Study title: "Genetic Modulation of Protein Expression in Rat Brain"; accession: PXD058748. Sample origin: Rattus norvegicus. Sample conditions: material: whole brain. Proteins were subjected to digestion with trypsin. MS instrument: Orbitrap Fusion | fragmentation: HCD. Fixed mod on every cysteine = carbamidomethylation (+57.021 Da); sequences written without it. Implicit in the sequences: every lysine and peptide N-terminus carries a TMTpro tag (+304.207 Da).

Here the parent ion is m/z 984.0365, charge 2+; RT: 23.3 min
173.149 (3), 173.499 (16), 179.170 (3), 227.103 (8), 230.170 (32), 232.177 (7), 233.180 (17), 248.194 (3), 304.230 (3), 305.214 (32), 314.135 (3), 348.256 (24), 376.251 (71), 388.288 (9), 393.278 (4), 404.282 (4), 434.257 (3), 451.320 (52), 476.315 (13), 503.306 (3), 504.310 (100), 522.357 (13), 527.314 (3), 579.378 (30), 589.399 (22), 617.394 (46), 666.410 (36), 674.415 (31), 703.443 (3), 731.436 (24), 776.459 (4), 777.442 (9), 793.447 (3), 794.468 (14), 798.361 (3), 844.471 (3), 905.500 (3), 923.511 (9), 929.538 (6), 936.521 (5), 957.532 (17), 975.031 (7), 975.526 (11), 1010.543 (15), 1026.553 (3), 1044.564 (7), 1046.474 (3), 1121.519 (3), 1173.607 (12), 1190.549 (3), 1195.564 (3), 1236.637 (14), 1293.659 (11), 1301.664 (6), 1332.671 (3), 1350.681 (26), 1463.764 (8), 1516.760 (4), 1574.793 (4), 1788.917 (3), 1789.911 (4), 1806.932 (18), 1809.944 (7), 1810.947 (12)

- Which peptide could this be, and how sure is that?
  AQIGGPESEQSGAK 0.99

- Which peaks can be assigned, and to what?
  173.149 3 none
173.499 16 none
179.170 3 none
227.103 8 int PE
230.170 32 none
232.177 7 none
233.180 17 none
248.194 3 none
304.230 3 none
305.214 32 intact tag
314.135 3 int PES
348.256 24 a(1)
376.251 71 b(1)
388.288 9 none
393.278 4 none
404.282 4 none
434.257 3 none
451.320 52 y(1)
476.315 13 a(2)
503.306 3 none
504.310 100 b(2)
522.357 13 y(2)
527.314 3 none
579.378 30 y(3)
589.399 22 a(3)
617.394 46 b(3)
666.410 36 y(4)
674.415 31 b(4)
703.443 3 a(5)
731.436 24 b(5)
776.459 4 y(5)-H2O
777.442 9 y(5)-NH3
793.447 3 none
794.468 14 y(5)
798.361 3 none
844.471 3 none
905.500 3 y(6)-H2O
923.511 9 y(6)
929.538 6 a(7)
936.521 5 none
957.532 17 b(7)
975.031 7 p-H2O(2+)
975.526 11 p-NH3(2+)
1010.543 15 y(7)
1026.553 3 b(8)-H2O
1044.564 7 b(8)
1046.474 3 none
1121.519 3 none
1173.607 12 b(9)
1190.549 3 none
1195.564 3 none
1236.637 14 y(9)
1293.659 11 y(10)
1301.664 6 b(10)
1332.671 3 y(11)-H2O
1350.681 26 y(11)
1463.764 8 y(12)
1516.760 4 b(13)
1574.793 4 y(13)-NH3
1788.917 3 none
1789.911 4 none
1806.932 18 none
1809.944 7 none
1810.947 12 none